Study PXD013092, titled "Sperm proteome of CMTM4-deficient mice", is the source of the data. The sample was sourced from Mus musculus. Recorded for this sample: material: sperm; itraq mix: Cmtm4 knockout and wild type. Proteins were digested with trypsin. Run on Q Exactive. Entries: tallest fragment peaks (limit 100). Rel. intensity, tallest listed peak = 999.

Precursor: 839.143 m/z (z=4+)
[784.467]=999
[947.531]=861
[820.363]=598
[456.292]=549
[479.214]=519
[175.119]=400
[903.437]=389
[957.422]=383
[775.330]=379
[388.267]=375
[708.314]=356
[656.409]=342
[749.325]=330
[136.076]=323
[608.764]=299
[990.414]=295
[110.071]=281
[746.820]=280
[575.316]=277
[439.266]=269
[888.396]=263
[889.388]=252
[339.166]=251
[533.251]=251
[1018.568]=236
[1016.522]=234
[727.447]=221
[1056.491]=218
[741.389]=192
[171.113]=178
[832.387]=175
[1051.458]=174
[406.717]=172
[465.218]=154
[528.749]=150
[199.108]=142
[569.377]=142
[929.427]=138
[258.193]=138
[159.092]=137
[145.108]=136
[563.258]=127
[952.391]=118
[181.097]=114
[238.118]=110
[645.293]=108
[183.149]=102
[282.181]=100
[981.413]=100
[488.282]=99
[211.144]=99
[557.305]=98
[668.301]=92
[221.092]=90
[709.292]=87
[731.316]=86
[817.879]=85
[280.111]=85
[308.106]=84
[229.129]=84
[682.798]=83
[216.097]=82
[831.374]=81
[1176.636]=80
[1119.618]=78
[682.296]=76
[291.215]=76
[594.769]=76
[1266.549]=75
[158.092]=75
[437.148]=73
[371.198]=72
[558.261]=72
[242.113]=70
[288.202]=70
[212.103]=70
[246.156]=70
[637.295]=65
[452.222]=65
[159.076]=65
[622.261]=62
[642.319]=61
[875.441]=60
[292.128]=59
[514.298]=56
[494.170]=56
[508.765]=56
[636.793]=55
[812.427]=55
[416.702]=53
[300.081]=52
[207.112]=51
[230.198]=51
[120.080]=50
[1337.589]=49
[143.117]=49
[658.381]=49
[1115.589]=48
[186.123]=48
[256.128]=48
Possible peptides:
1. (+144.10)-LC(+57.02)DSEAHVC(+57.02)FEGLDSDPTGTAYGASIPLAR (confidence 0.99)
Explained intensity: 67%
Backbone bonds with an ion: 23 of 29
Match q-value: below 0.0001
Organism: Mus musculus
Order not shown by the fragments: C2-D3, S4-E5, L13-D14, S15-D16, P17-T18, P27-L28
Fragment annotation:
175.12	y1
246.16	y2
456.29	y4
569.38	y5
656.41	y6
727.45	y7
784.47	y8
947.53	y9
1018.57	y10
1119.62	y11
1176.64	y12
258.19	b1
533.25	b3
749.33	b5
820.36	b6
957.42	b7
479.21	b7^2
1056.49	b8
528.75	b8^2
608.76	b9^2
682.30	b10^2
746.82	b11^2
775.33	b12^2
889.39	b14^2
990.41	b16^2
158.09	y1-NH3
229.13	y2-NH3
439.27	y4-NH3
731.32	b5-H2O
981.41	b16-H2O^2
230.20	a1
929.43	a7
143.12	int. GL-CO
159.08	int. TG
171.11	int. GL
181.10	int. PT-H2O
183.15	int. IP-CO
199.11	int. PT
211.14	int. IP
216.10	int. GAS
221.09	int. YG
238.12	int. PTG-H2O
256.13	int. PTG
280.11	int. C(+57.02)F-CO
282.18	int. PLA
292.13	int. AYG
308.11	int. C(+57.02)F
437.15	int. C(+57.02)FE
494.17	int. C(+57.02)FEG
110.07	immonium H
120.08	immonium F
136.08	immonium Y
145.11	cleaved tag
682.80	b10^2 iso1